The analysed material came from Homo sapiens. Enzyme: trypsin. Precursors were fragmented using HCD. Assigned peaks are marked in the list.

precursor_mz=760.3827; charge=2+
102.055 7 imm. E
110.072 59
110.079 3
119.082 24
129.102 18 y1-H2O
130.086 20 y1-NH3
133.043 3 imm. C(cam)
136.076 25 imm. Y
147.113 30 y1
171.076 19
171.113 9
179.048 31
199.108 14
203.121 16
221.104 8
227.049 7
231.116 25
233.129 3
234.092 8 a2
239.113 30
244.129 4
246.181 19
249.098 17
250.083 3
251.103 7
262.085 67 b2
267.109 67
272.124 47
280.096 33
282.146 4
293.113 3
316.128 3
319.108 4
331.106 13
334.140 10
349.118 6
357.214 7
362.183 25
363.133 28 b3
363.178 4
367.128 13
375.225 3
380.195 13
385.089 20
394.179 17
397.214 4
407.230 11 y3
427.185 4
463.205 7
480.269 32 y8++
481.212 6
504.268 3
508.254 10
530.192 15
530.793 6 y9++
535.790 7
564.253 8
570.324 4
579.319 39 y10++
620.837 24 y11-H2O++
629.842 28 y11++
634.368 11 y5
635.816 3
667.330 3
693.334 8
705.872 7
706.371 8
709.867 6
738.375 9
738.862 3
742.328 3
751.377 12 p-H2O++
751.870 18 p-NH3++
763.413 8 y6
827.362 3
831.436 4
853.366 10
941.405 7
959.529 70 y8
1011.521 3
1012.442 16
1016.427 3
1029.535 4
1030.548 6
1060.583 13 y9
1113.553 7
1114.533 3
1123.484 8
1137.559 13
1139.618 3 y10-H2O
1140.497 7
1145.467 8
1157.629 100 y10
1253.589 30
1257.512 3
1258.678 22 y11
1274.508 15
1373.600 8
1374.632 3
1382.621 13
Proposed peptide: TC[Carbamidomethyl]TPTPVERAPYK
Confidence in the match: confident, 99%
Not ruled out: none in contention
Modified residues: carbamidomethylation on C2 | Formula: C66H106N18O21S | Theoretical neutral mass: 1518.7501 Da | Precursor mass error: +0.5 ppm | Intensity explained: 41% | Bond coverage: 8 of 12